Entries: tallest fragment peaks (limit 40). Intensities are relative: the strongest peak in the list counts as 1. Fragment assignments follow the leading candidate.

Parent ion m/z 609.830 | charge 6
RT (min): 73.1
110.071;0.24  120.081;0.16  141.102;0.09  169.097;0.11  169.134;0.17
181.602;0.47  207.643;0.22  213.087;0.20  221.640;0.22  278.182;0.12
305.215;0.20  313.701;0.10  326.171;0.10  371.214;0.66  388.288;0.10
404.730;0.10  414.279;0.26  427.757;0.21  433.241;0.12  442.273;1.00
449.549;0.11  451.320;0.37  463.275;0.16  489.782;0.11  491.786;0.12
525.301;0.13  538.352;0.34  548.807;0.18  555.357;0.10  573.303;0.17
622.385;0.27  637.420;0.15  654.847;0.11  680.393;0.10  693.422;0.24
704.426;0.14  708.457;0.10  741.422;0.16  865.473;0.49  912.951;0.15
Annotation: nothing assigned
Top candidate: unidentified
Measured neutral mass: 3652.936 Da

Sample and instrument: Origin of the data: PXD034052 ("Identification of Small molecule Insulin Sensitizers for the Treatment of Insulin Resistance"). Taxonomy: Mus musculus. The sample: multiplex: pooled TMTpro-16plex channels of mixed experimental conditions. The protease used was trypsin. Instrument used: Orbitrap Eclipse. Fragmentation used: HCD.